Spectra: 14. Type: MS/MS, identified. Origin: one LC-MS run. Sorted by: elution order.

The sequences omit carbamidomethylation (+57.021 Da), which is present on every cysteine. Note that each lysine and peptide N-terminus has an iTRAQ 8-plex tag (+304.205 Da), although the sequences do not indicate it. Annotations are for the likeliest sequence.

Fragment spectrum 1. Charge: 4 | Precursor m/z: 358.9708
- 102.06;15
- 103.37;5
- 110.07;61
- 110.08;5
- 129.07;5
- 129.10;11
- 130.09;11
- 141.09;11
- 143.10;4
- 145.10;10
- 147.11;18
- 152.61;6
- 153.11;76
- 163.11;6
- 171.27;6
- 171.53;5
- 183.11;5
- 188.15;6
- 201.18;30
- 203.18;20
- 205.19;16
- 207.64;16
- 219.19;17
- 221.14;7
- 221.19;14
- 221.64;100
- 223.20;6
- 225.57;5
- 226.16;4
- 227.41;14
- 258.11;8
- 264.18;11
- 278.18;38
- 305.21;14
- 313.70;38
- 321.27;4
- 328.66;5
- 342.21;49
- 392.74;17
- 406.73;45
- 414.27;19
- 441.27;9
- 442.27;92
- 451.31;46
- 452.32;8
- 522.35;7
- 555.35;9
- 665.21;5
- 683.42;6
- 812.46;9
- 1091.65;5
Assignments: y_1 +K at 451.31; y_1 2+ at 226.16; y_2 +A at 522.35; b_1 +H at 442.27; b_1 2+ at 221.64; b_2 +L at 555.35; b_2 2+ at 278.18; b_3 2+ +A at 313.70; b_4 +G at 683.42; b_4 2+ at 342.21; b_5 +E at 812.46; b_5 2+ at 406.73; a_1 at 414.27; internal AG at 129.07; Imm-E at 102.06; Imm-H at 110.07
Sequence: HLAGEVAK (firm, 99%)
Chemical formula: C50[13C]14H109N17[15N]2O17
Matched intensity: 57%
Cleavages seen: 7 of 7
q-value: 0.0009
Measured neutral mass: 1431.854 Da

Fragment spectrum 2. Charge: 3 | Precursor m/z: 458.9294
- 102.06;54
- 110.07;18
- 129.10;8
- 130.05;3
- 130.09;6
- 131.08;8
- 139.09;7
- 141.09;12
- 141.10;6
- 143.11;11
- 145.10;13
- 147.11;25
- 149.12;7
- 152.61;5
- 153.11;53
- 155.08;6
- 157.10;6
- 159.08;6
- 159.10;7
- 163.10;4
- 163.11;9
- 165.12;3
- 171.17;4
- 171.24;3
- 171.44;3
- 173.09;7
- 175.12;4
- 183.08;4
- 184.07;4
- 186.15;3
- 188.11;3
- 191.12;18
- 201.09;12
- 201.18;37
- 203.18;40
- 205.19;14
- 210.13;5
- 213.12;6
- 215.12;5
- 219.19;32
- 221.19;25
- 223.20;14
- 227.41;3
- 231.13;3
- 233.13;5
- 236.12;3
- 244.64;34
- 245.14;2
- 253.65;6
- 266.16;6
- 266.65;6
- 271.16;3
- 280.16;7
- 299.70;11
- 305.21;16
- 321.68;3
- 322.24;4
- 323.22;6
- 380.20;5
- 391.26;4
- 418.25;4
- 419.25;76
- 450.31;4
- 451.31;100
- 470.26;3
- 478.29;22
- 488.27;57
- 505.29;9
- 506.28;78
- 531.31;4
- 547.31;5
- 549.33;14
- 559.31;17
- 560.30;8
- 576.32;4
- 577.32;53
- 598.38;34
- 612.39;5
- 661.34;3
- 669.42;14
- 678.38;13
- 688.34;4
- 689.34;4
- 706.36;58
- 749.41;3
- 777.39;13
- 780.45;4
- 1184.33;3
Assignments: y_1 +K at 451.31; y_2 +F at 598.38; y_2 2+ at 299.70; y_3 +A at 669.42; b_1 +N at 419.25; b_2 +S at 506.28; b_3 +A at 577.32; b_4 +E at 706.36; b_5 +A at 777.39; y_4-H2O at 780.45; y_6-NH3 2+ at 470.26; b_2-H2O at 488.27; b_3-H2O at 559.31; b_3-NH3 at 560.30; b_4-NH3 at 689.34; a_1 at 391.26; a_2 at 478.29; a_3 at 549.33; internal SA-CO at 131.08; internal SA at 159.08; internal AE-CO at 173.09; internal AE-H2O at 183.08; internal AE at 201.09; Imm-E at 102.06; tag ion at 305.21
Sequence: NSAEAFK (firm, 99%)
Chemical formula: C47[13C]14H99N15[15N]2O18
Matched intensity: 54%
Cleavages seen: 6 of 6
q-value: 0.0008
Measured neutral mass: 1373.766 Da

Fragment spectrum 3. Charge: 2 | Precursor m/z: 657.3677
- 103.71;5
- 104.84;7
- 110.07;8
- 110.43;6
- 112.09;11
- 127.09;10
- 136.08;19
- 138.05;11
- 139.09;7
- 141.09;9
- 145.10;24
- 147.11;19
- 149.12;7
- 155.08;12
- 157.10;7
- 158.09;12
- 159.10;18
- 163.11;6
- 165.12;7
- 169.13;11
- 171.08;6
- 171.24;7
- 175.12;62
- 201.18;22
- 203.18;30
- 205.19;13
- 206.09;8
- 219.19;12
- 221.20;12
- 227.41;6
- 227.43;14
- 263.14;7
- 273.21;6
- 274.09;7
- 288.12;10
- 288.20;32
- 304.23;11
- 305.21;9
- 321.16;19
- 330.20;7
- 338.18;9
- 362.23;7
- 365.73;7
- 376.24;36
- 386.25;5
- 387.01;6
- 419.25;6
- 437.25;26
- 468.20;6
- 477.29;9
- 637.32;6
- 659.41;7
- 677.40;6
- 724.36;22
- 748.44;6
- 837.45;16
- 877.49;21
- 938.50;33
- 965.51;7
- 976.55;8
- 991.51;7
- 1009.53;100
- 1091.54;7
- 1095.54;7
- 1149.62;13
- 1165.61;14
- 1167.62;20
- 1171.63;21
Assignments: y_1 +R at 175.12; y_2 +Y at 338.18; y_3 +V at 437.25; y_5 +AE at 637.32; y_6 +S at 724.36; y_7 +L at 837.45; y_8 +T at 938.50; b_1 +A at 376.24; b_2 +T at 477.29; b_4 +LS at 677.40; b_5 +A at 748.44; b_6 +E at 877.49; b_7 +V at 976.55; y_1-NH3 at 158.09; y_2-NH3 at 321.16; b_4-H2O at 659.41; internal SAE at 288.12; Imm-R-NH3 at 112.09; Imm-Y at 136.08; tag ion at 305.21
Sequence: ATLSAEVYR (firm, 99%)
Chemical formula: C51[13C]7H96N15[15N]O18
Matched intensity: 37%
Cleavages seen: 8 of 8
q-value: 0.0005
Measured neutral mass: 1312.721 Da

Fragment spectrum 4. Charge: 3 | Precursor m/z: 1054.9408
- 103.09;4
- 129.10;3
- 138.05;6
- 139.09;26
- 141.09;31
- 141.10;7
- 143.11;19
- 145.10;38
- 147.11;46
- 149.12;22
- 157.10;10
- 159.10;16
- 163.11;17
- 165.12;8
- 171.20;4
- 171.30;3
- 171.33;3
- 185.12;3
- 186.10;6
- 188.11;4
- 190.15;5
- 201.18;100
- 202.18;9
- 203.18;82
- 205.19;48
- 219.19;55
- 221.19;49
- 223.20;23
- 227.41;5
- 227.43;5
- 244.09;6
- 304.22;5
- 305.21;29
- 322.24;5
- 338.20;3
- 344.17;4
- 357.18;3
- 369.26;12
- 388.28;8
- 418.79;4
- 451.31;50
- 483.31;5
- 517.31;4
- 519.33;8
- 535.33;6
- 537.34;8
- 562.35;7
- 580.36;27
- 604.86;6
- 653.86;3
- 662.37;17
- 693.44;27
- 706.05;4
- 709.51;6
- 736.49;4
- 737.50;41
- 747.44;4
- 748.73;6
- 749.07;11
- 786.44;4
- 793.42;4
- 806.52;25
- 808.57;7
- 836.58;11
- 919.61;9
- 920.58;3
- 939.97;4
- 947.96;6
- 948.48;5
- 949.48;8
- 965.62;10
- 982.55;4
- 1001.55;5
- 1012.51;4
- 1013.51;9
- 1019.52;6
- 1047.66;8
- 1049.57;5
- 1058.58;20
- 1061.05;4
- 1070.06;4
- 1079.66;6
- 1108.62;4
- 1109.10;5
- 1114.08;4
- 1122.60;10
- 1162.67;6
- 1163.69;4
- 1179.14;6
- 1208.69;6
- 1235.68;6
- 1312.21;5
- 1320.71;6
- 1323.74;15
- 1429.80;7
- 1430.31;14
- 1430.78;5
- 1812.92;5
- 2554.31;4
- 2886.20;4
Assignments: y_1 +K at 451.31; y_2 +E at 580.36; y_3 +L at 693.44; y_4 +L at 806.52; y_5 +I at 919.61; y_6 +Q at 1047.66; b_1 +K at 737.50; b_1 2+ at 369.26; b_2 +V at 836.58; b_2 2+ at 418.79; b_3 +E at 965.62; b_3 2+ at 483.31; b_4 +N at 1079.66; b_5 +E at 1208.69; b_5 2+ at 604.86; b_6 +D at 1323.74; b_6 2+ at 662.37; b_10 2+ at 1058.58; b_11 2+ +Q at 1122.60; b_12 2+ +I at 1179.14; b_13 2+ +L at 1235.68; y_2-H2O at 562.35; b_6-NH3 2+ at 653.86; b_10-H2O 2+ at 1049.57; b_11-NH3 2+ at 1114.08; a_1 at 709.51; a_2 at 808.57; internal DQI at 357.18; internal DMNK at 793.42
Sequence: KVENEDMNKDQILLEK (firm, 99%)
Chemical formula: C110[13C]28H236N34[15N]4O42S
Matched intensity: 28%
Cleavages seen: 12 of 15
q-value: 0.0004
Measured neutral mass: 3161.801 Da

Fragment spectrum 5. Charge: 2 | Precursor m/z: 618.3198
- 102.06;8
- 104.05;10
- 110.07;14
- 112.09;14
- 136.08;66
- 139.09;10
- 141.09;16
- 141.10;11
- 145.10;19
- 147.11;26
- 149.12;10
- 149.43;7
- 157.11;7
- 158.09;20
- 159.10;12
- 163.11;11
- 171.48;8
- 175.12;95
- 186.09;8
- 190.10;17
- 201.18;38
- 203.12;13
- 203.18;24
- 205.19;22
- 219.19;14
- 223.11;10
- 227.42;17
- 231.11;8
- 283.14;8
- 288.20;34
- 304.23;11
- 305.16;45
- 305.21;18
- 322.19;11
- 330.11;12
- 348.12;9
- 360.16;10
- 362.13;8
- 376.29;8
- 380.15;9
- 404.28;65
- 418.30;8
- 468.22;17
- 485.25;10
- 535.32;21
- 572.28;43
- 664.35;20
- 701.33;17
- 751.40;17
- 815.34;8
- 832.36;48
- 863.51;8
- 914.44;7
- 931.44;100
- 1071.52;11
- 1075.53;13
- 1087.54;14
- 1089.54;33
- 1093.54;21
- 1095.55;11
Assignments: y_1 +R at 175.12; y_2 +F at 322.19; y_3 +Y at 485.25; y_4 +S at 572.28; y_5 +E at 701.33; y_6 +M at 832.36; b_1 +V at 404.28; b_2 +M at 535.32; b_3 +E at 664.35; b_4 +S at 751.40; y_1-NH3 at 158.09; y_2-NH3 at 305.16; y_3-NH3 at 468.22; y_6-NH3 at 815.34; a_1 at 376.29; internal MES at 348.12; internal ESY-H2O at 362.13; internal ESY at 380.15; Imm-E at 102.06; Imm-M at 104.05; Imm-R-NH3 at 112.09; Imm-Y at 136.08
Sequence: VMESYFR (firm, 99%)
Chemical formula: C49[13C]7H86N13[15N]O15S
Matched intensity: 47%
Cleavages seen: 6 of 6
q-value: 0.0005
Measured neutral mass: 1234.625 Da

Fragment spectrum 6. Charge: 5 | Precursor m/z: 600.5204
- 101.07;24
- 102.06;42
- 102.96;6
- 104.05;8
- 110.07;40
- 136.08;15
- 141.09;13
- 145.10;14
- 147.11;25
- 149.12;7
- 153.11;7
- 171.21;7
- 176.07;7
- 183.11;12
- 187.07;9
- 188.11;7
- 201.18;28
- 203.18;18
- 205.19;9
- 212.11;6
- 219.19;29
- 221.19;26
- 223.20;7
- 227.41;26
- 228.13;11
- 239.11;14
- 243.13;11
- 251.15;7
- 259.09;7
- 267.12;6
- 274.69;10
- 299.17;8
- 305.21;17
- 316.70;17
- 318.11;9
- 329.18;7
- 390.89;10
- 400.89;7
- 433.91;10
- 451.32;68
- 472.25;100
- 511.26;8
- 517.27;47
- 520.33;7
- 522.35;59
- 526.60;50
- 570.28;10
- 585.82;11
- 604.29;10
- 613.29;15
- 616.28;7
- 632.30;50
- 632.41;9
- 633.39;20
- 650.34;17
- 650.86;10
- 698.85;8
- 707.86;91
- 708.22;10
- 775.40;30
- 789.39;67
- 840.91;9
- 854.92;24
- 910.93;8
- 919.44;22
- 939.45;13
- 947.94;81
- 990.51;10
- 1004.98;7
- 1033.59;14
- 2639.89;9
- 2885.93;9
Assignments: y_1 +K at 451.32; y_2 +A at 522.35; b_7 at 1033.59; b_8 2+ +H at 585.82; b_8 3+ at 390.89; b_9 2+ +E at 650.34; b_9 3+ at 433.91; b_10 2+ +D at 707.86; b_10 3+ at 472.25; b_11 2+ +Y at 789.39; b_11 3+ at 526.60; b_12 2+ +M at 854.92; b_12 3+ at 570.28; b_13 2+ +E at 919.44; b_13 3+ at 613.29; b_14 2+ +G at 947.94; b_14 3+ at 632.30; y_3-NH3 at 633.39; b_10-H2O 2+ at 698.85; internal EG at 187.07; internal VQ at 228.13; internal EL at 243.13; internal VQA at 299.17; internal MEG at 318.11; Imm-Q at 101.07; Imm-E at 102.06; Imm-M at 104.05; Imm-H at 110.07; Imm-Y at 136.08; tag ion at 305.21
Sequence: RGATELTHEDYMEGILEVQAK (firm, 99%)
Chemical formula: C116[13C]14H212N34[15N]2O42S
Matched intensity: 63%
Cleavages seen: 10 of 20
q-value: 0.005
Measured neutral mass: 2997.566 Da

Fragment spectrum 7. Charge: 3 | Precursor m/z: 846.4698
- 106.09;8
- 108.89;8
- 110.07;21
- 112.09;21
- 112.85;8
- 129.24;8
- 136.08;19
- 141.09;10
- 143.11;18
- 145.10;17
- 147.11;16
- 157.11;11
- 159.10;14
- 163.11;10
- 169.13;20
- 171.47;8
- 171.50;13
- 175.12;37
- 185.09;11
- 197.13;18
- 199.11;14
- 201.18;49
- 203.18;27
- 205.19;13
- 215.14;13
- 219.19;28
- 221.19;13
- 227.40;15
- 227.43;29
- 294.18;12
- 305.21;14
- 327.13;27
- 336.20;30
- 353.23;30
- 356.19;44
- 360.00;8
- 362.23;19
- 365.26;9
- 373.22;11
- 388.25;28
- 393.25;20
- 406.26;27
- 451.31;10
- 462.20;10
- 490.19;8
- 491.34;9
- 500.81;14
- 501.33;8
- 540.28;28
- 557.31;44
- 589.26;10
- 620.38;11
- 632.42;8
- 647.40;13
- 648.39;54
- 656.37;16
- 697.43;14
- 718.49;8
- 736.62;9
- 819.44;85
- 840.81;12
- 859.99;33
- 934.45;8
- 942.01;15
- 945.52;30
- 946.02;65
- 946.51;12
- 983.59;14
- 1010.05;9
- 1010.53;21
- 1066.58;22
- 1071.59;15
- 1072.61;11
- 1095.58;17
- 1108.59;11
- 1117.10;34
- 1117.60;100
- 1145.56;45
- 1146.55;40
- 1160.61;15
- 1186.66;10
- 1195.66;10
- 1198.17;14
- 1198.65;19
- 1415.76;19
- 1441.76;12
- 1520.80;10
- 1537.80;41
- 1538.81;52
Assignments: y_1 +R at 175.12; y_3 +PT at 373.22; y_5 +PS at 557.31; y_6 +V at 656.37; y_7 +Y at 819.44; y_8 +D at 934.45; y_10 +PN at 1145.56; y_14 at 1537.80; y_17 2+ +PVR at 945.52; y_18 2+ +E at 1010.05; y_19 2+ +L at 1066.58; b_1 +T at 406.26; b_3 +LE at 648.39; b_6 2+ +PVR at 500.81; b_9 2+ +PPV at 647.40; b_13 2+ at 859.99; y_1-H2O at 157.11; y_3-NH3 at 356.19; y_5-NH3 at 540.28; y_14-NH3 at 1520.80; b_2-H2O at 501.33; b_6-NH3 at 983.59; a_2 at 491.34; prec-NH3 3+ at 840.81; internal PPV at 294.18; internal PND at 327.13; internal PVR at 353.23; internal PPVV at 393.25; internal PNDY at 490.19; Imm-R-NH3 at 112.09; Imm-Y at 136.08; tag ion at 305.21; y_17 2+ M+1 at 946.02; y_14 M+1 at 1538.81
Sequence: TLEPVRPPVVPNDYVPSPTR (firm, 99%)
Chemical formula: C108[13C]7H185N30[15N]O33
Matched intensity: 48%
Cleavages seen: 12 of 19
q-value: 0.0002
Measured neutral mass: 2536.388 Da

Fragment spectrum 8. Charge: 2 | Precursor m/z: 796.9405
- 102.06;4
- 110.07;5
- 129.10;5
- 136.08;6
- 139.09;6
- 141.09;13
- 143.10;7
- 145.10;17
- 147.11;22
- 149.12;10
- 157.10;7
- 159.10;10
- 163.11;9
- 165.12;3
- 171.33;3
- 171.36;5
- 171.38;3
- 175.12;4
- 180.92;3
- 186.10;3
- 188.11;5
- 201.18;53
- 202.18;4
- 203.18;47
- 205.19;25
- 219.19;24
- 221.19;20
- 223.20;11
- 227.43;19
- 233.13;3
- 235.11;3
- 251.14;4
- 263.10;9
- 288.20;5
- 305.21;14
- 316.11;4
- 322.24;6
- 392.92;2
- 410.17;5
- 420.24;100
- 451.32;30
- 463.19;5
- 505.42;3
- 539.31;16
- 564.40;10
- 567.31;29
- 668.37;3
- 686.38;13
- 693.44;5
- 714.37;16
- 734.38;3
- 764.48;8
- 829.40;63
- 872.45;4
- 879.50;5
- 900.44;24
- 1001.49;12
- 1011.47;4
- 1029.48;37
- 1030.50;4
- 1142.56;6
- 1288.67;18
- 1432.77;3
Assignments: y_1 +K at 451.32; y_2 +I at 564.40; y_3 +E at 693.44; y_4 +A at 764.48; y_5 +D at 879.50; b_1 +D at 420.24; b_2 +F at 567.31; b_3 +F at 714.37; b_4 +D at 829.40; b_5 +A at 900.44; b_6 +E at 1029.48; b_7 +I at 1142.56; b_6-H2O at 1011.47; a_2 at 539.31; a_3 at 686.38; a_6 at 1001.49; internal DAE at 316.11; internal FFD at 410.17; Imm-E at 102.06; tag ion at 305.21
Sequence: DFFDAEIK (firm, 99%)
Chemical formula: C60[13C]14H113N15[15N]2O21
Matched intensity: 49%
Cleavages seen: 7 of 7
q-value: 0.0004
Measured neutral mass: 1591.866 Da

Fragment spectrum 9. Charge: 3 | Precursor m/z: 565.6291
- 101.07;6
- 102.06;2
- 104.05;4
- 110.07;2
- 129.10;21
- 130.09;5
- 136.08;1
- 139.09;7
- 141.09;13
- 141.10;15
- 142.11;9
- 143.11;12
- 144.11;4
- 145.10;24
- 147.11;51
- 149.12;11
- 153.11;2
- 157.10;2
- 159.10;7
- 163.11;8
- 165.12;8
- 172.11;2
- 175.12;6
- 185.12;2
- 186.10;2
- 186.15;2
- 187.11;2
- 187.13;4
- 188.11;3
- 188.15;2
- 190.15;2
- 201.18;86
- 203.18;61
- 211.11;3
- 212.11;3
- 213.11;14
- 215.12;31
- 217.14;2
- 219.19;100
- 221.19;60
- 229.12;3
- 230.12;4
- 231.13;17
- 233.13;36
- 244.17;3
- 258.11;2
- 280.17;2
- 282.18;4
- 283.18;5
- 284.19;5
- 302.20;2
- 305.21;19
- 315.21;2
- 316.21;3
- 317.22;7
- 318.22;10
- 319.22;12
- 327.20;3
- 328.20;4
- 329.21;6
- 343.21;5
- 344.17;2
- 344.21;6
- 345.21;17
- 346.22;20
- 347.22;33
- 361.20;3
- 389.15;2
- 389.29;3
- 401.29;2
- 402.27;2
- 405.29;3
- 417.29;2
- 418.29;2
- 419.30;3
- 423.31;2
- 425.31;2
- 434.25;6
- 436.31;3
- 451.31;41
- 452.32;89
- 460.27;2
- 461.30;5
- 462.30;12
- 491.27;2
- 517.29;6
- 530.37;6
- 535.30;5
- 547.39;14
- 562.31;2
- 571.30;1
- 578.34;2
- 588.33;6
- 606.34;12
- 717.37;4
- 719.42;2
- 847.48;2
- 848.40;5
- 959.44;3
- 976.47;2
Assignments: y_1 +R at 175.12; y_2 +W at 361.20; y_3 +V at 460.27; y_4 +Q at 588.33; y_5 +E at 717.37; y_6 +M at 848.40; y_7 +Q at 976.47; b_1 +E at 434.25; b_2 +T at 535.30; b_3 +A at 606.34; b_4 +L at 719.42; b_5 +Q at 847.48; y_2-NH3 at 344.17; y_4-NH3 at 571.30; y_7-NH3 at 959.44; b_2-H2O at 517.29; a_3 at 578.34; Imm-Q at 101.07; Imm-E at 102.06; Imm-M at 104.05; tag ion at 305.21
Sequence: ETALQMEQVWR (good, 90%)
Chemical formula: C67[13C]7H119N20[15N]O22S
Matched intensity: 9%
Cleavages seen: 10 of 10
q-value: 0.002
Measured neutral mass: 1693.865 Da

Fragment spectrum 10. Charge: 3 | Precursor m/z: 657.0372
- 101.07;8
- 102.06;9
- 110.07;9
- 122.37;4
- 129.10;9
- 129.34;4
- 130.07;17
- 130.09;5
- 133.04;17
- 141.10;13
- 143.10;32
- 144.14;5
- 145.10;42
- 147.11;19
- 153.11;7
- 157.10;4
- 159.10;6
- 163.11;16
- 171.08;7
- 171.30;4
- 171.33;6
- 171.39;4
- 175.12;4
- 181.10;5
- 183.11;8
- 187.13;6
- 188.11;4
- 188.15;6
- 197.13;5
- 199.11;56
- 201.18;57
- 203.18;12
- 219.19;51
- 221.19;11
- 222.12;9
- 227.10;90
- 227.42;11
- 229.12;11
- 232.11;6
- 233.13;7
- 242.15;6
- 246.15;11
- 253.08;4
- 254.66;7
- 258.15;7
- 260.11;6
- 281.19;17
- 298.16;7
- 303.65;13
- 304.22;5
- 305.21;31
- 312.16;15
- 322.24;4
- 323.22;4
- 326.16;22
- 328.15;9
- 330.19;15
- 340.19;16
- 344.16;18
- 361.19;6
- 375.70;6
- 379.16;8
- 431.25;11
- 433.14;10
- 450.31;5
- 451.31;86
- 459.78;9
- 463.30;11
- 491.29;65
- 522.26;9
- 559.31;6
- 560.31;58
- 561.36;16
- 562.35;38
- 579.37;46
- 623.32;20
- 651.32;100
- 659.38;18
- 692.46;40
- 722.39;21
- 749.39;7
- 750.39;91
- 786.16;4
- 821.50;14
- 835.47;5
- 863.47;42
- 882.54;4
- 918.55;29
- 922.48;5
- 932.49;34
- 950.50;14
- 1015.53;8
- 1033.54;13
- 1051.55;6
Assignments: y_1 +K at 451.31; y_2 +Q at 579.37; y_3 +I at 692.46; y_4 +E at 821.50; y_5 +P at 918.55; y_5 2+ at 459.78; b_1 +W at 491.29; b_2 +C at 651.32; b_3 +V at 750.39; b_4 +L at 863.47; b_5 +S at 950.50; b_6 +T at 1051.55; y_2-H2O at 561.36; y_2-NH3 at 562.35; b_5-H2O at 932.49; b_6-H2O at 1033.54; a_1 at 463.30; a_2 at 623.32; a_3 at 722.39; internal TP-H2O at 181.10; internal TP at 199.11; internal PE at 227.10; internal IQ at 242.15; Imm-Q at 101.07; Imm-E at 102.06; Imm-C(cam) at 133.04
Sequence: WCVLSTPEIQK (firm, 99%)
Chemical formula: C75[13C]14H145N21[15N]2O24S
Matched intensity: 53%
Cleavages seen: 10 of 10
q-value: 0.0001
Measured neutral mass: 1968.090 Da

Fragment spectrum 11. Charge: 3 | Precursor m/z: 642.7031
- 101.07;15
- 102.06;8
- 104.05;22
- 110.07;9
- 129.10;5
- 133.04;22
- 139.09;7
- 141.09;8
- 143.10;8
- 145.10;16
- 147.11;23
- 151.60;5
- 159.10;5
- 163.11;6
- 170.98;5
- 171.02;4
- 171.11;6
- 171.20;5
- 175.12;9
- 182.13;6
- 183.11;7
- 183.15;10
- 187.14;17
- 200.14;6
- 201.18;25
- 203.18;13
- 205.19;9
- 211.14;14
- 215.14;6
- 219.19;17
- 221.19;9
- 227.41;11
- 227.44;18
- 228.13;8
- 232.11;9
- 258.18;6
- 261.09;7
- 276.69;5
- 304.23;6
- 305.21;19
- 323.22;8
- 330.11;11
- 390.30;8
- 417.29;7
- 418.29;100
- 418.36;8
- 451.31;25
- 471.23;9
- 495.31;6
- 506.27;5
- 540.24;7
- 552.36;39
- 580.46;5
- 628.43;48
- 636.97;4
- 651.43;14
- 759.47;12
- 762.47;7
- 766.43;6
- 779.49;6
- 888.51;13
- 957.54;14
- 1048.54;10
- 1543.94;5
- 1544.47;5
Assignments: y_1 +K at 451.31; y_2 +T at 552.36; y_2 2+ at 276.69; y_3 +V at 651.43; y_4 +Q at 779.49; b_1 +L at 418.29; b_3 +PL at 628.43; b_4 +M at 759.47; b_5 +E at 888.51; b_6 +C at 1048.54; y_4-NH3 at 762.47; a_1 at 390.30; internal PLME at 471.23; Imm-Q at 101.07; Imm-E at 102.06; Imm-M at 104.05; Imm-C(cam) at 133.04; tag ion at 305.21
Sequence: LPLMECVQVTK (firm, 99%)
Chemical formula: C71[13C]14H148N20[15N]2O23S2
Matched intensity: 48%
Cleavages seen: 9 of 10
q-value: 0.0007
Measured neutral mass: 1925.087 Da

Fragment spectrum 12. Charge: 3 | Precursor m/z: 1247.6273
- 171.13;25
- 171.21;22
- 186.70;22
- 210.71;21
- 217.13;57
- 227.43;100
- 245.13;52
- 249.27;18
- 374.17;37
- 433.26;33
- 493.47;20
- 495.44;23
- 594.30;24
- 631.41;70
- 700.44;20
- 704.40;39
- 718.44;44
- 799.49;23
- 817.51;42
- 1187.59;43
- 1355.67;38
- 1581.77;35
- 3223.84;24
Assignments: y_6 at 704.40; y_11 at 1187.59; y_11 2+ at 594.30; y_13 +PA at 1355.67; y_15 +PE at 1581.77; b_1 +Q at 433.26; b_3 +VV at 631.41; b_4 +S at 718.44; b_5 +V at 817.51; b_4-H2O at 700.44; b_5-H2O at 799.49; internal PF-CO at 217.13; internal PF at 245.13; internal PFE at 374.17
Sequence: QVVSVVQDEDAGLPFEAAPEPAPSSPDSVTELR (good, 90%)
Chemical formula: C156[13C]7H258N41[15N]O58
Matched intensity: 67%
Cleavages seen: 8 of 32
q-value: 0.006
Measured neutral mass: 3739.860 Da

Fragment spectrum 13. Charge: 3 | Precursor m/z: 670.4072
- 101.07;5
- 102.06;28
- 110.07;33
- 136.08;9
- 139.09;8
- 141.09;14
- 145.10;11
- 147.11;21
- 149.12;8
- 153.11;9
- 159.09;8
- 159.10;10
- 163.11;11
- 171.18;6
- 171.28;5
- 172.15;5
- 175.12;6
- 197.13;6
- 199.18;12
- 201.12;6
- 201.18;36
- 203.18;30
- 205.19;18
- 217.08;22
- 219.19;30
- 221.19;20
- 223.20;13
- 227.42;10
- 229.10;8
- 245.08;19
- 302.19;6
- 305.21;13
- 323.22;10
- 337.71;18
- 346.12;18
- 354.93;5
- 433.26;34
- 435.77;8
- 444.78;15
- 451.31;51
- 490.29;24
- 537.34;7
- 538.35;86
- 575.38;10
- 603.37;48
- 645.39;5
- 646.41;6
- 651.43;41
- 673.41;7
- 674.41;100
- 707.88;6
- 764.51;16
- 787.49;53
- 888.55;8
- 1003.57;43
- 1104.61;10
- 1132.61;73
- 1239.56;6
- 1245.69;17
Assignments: y_1 +K at 451.31; y_2 +S at 538.35; y_3 +L at 651.43; y_4 +L at 764.51; b_1 +Q at 433.26; b_2 +G at 490.29; b_3 +L at 603.37; b_4 +A at 674.41; b_5 +I at 787.49; b_6 +T at 888.55; b_7 +D at 1003.57; b_8 +E at 1132.61; b_9 +I at 1245.69; a_3 at 575.38; a_4 at 646.41; a_8 at 1104.61; internal LS at 201.12; internal TD at 217.08; internal DE at 245.08; internal TDE at 346.12; Imm-Q at 101.07; Imm-E at 102.06; tag ion at 305.21
Sequence: QGLAITDEILLSK (firm, 99%)
Chemical formula: C76[13C]14H157N21[15N]2O27
Matched intensity: 62%
Cleavages seen: 12 of 12
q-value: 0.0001
Measured neutral mass: 2008.200 Da

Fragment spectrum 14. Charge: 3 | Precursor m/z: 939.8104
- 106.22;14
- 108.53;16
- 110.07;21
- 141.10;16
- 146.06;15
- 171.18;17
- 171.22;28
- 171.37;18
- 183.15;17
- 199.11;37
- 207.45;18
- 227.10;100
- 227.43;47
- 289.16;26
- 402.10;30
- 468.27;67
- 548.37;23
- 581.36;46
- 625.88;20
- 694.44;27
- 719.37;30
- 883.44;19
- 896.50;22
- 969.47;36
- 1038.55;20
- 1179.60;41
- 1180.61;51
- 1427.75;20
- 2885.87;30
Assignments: y_2 +NR at 289.16; y_6 at 719.37; y_8 +SY at 969.47; y_10 +PL at 1179.60; b_1 +Y at 468.27; b_2 +I at 581.36; b_3 +L at 694.44; b_5 +SD at 896.50
Sequence: YILSDNSPAPEFPLSYLTSENR (good, 90%)
Chemical formula: C120[13C]7H193N30[15N]O41
Matched intensity: 34%
Cleavages seen: 8 of 21
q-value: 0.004
Measured neutral mass: 2816.409 Da

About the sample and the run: The sample was taken from Capra hircus. The digestion used trypsin. Acquired on Q Exactive HF.